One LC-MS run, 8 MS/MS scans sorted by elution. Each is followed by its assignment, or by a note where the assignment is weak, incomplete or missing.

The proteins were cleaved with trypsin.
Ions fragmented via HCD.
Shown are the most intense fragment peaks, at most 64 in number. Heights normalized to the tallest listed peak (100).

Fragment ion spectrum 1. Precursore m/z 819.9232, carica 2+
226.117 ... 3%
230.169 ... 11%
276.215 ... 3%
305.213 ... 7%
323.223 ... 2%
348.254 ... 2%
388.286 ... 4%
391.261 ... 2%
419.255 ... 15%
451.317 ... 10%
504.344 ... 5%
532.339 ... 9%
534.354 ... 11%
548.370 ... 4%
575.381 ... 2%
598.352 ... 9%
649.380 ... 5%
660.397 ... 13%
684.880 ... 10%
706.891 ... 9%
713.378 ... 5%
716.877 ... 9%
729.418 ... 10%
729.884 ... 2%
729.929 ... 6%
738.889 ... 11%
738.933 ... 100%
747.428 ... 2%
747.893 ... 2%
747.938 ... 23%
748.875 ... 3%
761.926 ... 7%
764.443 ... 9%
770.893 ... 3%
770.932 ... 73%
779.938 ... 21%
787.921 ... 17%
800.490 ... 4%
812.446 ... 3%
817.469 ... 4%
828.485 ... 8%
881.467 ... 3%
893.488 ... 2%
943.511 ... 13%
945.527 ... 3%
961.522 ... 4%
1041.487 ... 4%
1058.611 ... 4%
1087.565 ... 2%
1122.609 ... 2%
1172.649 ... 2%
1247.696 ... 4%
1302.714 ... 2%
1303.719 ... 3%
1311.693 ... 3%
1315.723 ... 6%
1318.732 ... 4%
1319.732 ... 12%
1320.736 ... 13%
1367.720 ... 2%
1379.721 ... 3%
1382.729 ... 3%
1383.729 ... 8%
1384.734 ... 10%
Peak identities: cleaved tag (305.213), a1 (391.261), b1 (419.255), y1 (451.317), a2 (504.344), b2 (532.339), y2-64 (534.354), y2 (598.352), y3-64 (649.380), b3 (660.397), y3 (713.378), b4-98 (729.418), precursor-98^2+ (770.932), precursor-64^2+ (787.921), y4 (812.446), b5-98 (828.485), y5-98 (881.467), b6-98 (943.511), b6 (1041.487), y7-98 (1122.609)
Top hit: (tmtpro)-NLQS(ph)VDM(ox)K(tmtpro) - 98%
Theoretical neutral mass: 1637.8345 Da; Observed mass: 1637.832 Da

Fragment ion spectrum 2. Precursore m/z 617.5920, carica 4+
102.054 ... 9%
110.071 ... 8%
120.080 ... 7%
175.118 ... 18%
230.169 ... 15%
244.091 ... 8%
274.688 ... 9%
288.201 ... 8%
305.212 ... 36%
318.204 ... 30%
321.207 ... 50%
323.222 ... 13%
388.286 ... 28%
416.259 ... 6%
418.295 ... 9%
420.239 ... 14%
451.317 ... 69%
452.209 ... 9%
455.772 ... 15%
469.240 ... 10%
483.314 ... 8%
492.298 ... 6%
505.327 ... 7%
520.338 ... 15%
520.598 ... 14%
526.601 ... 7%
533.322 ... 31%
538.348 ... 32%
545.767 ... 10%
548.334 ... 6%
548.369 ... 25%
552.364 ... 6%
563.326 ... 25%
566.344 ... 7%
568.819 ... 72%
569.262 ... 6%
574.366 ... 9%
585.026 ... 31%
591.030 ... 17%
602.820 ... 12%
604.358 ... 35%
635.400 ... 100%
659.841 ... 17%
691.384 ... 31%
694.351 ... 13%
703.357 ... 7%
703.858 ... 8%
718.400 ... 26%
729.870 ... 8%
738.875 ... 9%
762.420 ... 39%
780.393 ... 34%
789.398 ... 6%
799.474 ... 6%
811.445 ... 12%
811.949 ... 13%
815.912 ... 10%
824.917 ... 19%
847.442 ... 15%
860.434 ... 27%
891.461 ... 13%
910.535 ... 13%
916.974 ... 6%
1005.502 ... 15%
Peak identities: cleaved tag (305.212), y3^2+ (318.204), y1 (451.317), b6-98^2+ (455.772), internal PVNSA (469.240), y2-18 (520.338), y2 (538.348), b8^2+ (602.820), y3 (635.400), b9^2+ (659.841), b10-18^2+ (694.351), b10^2+ (703.357), b10^2+ 13C (703.858), b11-18^2+ (729.870), b11^2+ (738.875), b12-18^2+ (780.393), b12^2+ (789.398), b14-98^2+ (811.445), b14-98^2+ 13C (811.949), b13-18^2+ (815.912), b13^2+ (824.917), b14^2+ (860.434), b6-98 (910.535), b15^2+ (916.974)
Top hit: (tmtpro)-ATPRPT(ph)PVNSATAALPSK(tmtpro) - 50%; else (tmtpro)-AT(ph)PRPTPVNSATAALPSK(tmtpro) - 45%
Too few site-determining ions to place the modification firmly.
Observed mass: 2466.339 Da

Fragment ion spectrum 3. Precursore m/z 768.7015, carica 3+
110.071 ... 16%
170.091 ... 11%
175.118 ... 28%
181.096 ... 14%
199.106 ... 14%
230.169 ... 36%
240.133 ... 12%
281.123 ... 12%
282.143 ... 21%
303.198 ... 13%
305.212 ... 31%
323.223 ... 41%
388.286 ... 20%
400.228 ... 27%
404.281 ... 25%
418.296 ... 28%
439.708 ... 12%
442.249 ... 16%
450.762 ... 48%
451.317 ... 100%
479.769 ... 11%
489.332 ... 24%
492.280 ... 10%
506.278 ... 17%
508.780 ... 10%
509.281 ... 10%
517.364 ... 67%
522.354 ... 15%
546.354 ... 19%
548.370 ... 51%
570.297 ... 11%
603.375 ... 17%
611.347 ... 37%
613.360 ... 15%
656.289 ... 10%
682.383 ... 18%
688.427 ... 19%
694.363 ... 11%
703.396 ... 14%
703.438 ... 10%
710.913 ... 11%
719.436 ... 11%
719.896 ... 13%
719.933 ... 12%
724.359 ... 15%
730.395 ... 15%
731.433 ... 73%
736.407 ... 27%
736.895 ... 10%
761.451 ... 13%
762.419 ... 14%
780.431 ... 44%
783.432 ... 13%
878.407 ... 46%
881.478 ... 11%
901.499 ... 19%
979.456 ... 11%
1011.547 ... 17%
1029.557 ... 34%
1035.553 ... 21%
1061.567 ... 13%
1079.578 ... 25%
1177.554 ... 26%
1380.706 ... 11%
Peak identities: y1 (175.118), cleaved tag (305.212), y3 (400.228), b1 (418.296), y7^2+ (439.708), b2 (489.332), b3 (546.354), y5-98 (570.297), b4 (603.375), a5 (703.438), b5 (731.433), y7-98 (780.431), y7 (878.407), y8-98 (881.478), b7-98 (901.499), y8 (979.456), b8-98 (1029.557), y10-98 (1079.578), y10 (1177.554)
Top hit: (tmtpro)-LAGGQTS(ph)QPTTPLTS(ph)PQR - 60%; else (tmtpro)-LAGGQT(ph)SQPTTPLTS(ph)PQR - 25%; else (tmtpro)-LAGGQTS(ph)QPTTPLT(ph)SPQR - 10%
Too few site-determining ions to place the modification firmly.
Observed mass: 2303.083 Da

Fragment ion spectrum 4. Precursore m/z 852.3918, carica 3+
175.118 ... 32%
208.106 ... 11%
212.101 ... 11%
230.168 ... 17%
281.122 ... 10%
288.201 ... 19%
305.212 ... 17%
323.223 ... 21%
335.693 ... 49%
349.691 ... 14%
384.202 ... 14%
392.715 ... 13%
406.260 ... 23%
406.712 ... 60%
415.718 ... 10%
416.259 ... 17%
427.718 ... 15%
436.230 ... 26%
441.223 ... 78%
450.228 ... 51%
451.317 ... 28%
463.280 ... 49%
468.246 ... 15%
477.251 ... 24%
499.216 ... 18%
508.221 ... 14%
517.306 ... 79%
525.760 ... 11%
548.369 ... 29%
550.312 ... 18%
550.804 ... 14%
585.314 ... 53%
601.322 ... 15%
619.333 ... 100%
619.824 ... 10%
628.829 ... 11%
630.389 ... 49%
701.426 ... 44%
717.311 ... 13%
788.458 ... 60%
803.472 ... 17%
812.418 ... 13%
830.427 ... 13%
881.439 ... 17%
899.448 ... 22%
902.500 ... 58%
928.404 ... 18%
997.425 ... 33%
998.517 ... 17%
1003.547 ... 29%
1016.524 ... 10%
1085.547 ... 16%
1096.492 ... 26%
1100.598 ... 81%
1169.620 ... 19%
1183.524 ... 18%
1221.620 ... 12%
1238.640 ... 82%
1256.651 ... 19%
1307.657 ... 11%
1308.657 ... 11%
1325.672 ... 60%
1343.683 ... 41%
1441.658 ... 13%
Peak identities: y1 (175.118), internal PN (212.101), y2 (288.201), cleaved tag (305.212), b1 (406.260), y3 (416.259), b2 (463.280), y4 (517.306), b3 (550.312), y10^2+ (550.804), y11-98^2+ (585.314), b4-98 (619.333), y12-98^2+ (628.829), y5 (630.389), y6 (701.426), b4 (717.311), y7 (788.458), b6-98 (830.427), y8 (902.500), b6 (928.404), b7-18 (997.425), y9 (1003.547), b8-98 (1016.524), b8-18 (1096.492), y10 (1100.598), y11-98 (1169.620), b9-18 (1183.524), y12-98 (1256.651), y13-98 (1343.683), y13 (1441.658)
Top hit: (tmtpro)-TGSS(ph)PNSVSSS(ph)PTNSAITQLR - 98%
Theoretical neutral mass: 2554.1638 Da; Observed mass: 2554.154 Da

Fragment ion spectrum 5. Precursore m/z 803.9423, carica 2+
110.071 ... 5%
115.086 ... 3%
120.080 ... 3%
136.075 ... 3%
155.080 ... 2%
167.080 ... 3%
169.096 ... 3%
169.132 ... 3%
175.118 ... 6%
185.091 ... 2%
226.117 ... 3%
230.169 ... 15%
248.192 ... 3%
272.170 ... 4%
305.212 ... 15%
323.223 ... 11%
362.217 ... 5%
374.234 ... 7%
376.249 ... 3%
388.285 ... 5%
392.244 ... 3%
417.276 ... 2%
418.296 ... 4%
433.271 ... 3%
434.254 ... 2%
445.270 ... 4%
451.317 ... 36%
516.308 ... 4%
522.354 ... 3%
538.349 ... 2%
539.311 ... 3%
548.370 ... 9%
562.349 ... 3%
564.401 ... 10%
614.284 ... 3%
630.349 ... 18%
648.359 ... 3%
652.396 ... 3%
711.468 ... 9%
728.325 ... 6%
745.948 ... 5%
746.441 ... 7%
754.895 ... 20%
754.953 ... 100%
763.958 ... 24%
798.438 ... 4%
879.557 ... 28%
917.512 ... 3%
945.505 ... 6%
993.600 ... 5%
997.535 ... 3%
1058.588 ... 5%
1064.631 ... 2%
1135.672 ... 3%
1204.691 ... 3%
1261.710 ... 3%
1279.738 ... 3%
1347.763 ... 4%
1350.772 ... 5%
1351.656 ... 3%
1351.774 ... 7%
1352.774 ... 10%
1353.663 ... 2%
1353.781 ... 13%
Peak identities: immonium F (120.080), internal PA (169.096), cleaved tag (305.212), b2-98 (445.270), y1 (451.317), b3-98 (516.308), y2 (564.401), b3 (614.284), b4-98 (630.349), y3 (711.468), b4 (728.325), precursor-98^2+ (754.953), b6-98 (798.438), y5 (879.557), b7-98 (945.505), y6 (993.600), b8-98 (1058.588), y7 (1064.631), y8 (1135.672)
Top hit: (tmtpro)-S(ph)AANPAFLK(tmtpro) - 98%
Theoretical neutral mass: 1605.8777 Da; Observed mass: 1605.870 Da

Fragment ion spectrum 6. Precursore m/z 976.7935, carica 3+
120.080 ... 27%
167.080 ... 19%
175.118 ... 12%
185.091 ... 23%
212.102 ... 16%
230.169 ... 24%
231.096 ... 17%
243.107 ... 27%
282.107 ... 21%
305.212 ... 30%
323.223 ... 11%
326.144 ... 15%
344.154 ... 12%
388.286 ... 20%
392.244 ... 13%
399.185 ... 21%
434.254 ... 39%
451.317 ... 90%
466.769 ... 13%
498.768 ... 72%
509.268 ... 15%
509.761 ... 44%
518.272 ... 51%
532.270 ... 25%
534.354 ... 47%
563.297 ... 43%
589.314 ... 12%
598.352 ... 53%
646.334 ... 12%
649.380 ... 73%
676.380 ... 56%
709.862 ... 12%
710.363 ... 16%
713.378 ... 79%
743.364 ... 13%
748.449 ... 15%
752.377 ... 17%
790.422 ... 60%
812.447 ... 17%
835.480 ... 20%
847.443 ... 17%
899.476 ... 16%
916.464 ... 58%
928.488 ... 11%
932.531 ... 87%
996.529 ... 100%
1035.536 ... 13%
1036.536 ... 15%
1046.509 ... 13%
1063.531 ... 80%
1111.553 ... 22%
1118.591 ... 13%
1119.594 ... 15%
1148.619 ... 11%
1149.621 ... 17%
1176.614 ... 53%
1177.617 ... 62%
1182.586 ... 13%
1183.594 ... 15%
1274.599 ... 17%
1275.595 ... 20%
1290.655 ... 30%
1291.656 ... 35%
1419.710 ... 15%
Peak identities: immonium F (120.080), internal PS-18 (167.080), internal PS (185.091), internal TE (231.096), internal NQ (243.107), cleaved tag (305.212), internal NQT-18 (326.144), internal NQT (344.154), internal DPSV (399.185), b1 (434.254), y1 (451.317), y6-64^2+ (466.769), y6^2+ (498.768), y2-64 (534.354), b2 (563.297), y2 (598.352), y3-64 (649.380), b3 (676.380), y3 (713.378), y4-64 (748.449), b4 (790.422), y4 (812.447), y5-64 (835.480), b5 (847.443), y5 (899.476), b6-98 (916.464), y6-64 (932.531), y6 (996.529), b7-98 (1063.531), y7 (1111.553), y8-64 (1118.591), y8-64 13C (1119.594), b8-98 (1176.614), b8-98 13C (1177.617), y8 (1182.586), y8 13C (1183.594), b8 (1274.599), b8 13C (1275.595), b9-98 (1290.655), b9-98 13C (1291.656)
Top hit: (tmtpro)-EELNGS(ph)FLNQTEADPSVDM(ox)K(tmtpro) - 99%
Theoretical neutral mass: 2927.3757 Da; Observed mass: 2927.359 Da

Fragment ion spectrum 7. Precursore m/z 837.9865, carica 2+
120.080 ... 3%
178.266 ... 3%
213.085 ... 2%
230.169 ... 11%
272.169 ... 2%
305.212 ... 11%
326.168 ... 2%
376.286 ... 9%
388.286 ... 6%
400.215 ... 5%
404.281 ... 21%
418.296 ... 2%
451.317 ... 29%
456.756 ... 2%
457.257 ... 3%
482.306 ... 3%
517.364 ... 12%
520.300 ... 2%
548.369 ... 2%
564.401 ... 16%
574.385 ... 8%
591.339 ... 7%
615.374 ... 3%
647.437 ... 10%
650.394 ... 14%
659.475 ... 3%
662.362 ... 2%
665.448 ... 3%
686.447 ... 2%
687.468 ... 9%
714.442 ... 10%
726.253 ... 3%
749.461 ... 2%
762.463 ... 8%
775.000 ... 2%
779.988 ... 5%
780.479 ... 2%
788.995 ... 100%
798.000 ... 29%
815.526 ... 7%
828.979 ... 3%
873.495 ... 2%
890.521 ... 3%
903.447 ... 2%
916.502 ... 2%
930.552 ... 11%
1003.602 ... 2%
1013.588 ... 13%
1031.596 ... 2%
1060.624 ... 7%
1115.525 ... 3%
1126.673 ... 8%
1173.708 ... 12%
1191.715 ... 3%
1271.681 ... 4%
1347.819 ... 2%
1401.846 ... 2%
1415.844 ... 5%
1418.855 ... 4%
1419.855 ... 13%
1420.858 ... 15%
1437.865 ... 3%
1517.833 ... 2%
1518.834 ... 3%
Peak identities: cleaved tag (305.212), a1 (376.286), b1 (404.281), y1 (451.317), b2 (517.364), y2 (564.401), b3 (574.385), y3-98 (647.437), a4 (659.475), b4 (687.468), y4-98 (762.463), precursor-98^2+ (788.995), b5 (815.526), precursor-18^2+ (828.979), y5-98 (890.521), b6 (930.552), y6-98 (1003.602), b7-98 (1013.588), y7-98 (1060.624), b8-98 (1126.673), y8-98 (1173.708), y8 (1271.681)
Top hit: (tmtpro)-VLGLQDT(ph)IK(tmtpro) - 99%
Theoretical neutral mass: 1673.9614 Da; Observed mass: 1673.958 Da

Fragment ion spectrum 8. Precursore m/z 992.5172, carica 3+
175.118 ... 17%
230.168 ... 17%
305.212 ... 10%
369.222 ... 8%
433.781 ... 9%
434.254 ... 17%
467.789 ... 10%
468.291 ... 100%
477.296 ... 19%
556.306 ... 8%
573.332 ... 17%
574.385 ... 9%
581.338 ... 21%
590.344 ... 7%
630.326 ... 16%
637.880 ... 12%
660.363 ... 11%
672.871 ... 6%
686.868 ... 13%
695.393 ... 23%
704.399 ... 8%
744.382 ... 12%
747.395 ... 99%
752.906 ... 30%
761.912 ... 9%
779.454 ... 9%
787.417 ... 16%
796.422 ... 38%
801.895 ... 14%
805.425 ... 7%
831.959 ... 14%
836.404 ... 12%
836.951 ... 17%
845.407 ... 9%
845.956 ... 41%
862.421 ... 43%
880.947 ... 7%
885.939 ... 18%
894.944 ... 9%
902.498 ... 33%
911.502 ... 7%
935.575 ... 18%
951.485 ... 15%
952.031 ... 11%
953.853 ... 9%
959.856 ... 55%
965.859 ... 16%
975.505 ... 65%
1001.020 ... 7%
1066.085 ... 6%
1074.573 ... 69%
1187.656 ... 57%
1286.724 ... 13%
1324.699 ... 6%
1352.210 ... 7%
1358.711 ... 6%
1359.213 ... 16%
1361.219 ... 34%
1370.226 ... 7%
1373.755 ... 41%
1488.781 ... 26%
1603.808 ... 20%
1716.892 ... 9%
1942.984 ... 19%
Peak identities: y1 (175.118), cleaved tag (305.212), b2^2+ (433.781), b1 (434.254), b3-98^2+ (468.291), y5-17 (556.306), y5 (573.332), b5-98^2+ (581.338), b5^2+ (630.326), b6-98^2+ (637.880), y6 (660.363), b6^2+ (686.868), b7-98^2+ (695.393), b7^2+ (744.382), y7 (747.395), b8-98^2+ (752.906), b9-98^2+ (796.422), b8^2+ (801.895), b9-18^2+ (836.404), b9^2+ (845.407), b10-98^2+ (845.956), y8 (862.421), b10-18^2+ (885.939), b10^2+ (894.944), b11-98^2+ (902.498), b3-98 (935.575), b11^2+ (951.485), b12-98^2+ (952.031), precursor-98^3+ (959.856), y9 (975.505), b12^2+ (1001.020), b14-98^2+ (1066.085), y10 (1074.573), y11 (1187.656), y12 (1286.724), y13 (1373.755), y14 (1488.781), y15 (1603.808), y16 (1716.892), y18 (1942.984)
Top hit: (tmtpro)-EK(tmtpro)S(ph)PEIDDSVIVIDSSPTSIR - 99%
Theoretical neutral mass: 2974.5397 Da; Observed mass: 2974.530 Da